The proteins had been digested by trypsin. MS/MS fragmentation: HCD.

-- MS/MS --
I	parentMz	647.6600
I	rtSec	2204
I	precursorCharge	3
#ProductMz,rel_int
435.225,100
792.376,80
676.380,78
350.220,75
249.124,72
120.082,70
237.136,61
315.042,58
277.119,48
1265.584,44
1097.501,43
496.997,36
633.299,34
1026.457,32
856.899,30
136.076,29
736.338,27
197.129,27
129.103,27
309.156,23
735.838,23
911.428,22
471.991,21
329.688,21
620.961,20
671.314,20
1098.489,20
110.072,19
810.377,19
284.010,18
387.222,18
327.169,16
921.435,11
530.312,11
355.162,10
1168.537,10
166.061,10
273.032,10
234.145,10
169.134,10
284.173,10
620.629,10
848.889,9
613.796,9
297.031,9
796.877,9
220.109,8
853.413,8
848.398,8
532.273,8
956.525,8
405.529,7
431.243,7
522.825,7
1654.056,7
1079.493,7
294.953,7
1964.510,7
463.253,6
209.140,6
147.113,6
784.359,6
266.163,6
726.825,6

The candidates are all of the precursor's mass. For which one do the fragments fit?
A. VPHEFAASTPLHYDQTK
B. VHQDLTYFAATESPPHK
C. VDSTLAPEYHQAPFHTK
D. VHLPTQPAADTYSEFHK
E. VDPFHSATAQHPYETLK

Candidate D.

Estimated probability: 0.99
Peaks accounted for:
m/z 147.113: y1
m/z 284.173: y2
m/z 431.243: y3
m/z 810.377: y6
m/z 911.428: y7
m/z 1026.457: y8
m/z 1097.501: y9
m/z 1168.537: y10
m/z 1265.584: y11
m/z 633.299: y11²⁺
m/z 237.136: b2
m/z 350.220: b3
m/z 676.380: b6
m/z 387.222: b7²⁺
m/z 129.103: y1-H2O
m/z 266.163: y2-H2O
m/z 792.376: y6-H2O
m/z 1079.493: y9-H2O
m/z 530.312: b5-H2O
m/z 329.688: b6-H2O²⁺
m/z 209.140: a2
m/z 249.124: internal EF-CO
m/z 277.119: internal EF
m/z 309.156: internal PTQ-H2O
m/z 327.169: internal PTQ
m/z 355.162: internal PAAD
m/z 110.072: Imm-H
m/z 120.082: Imm-F
m/z 136.076: Imm-Y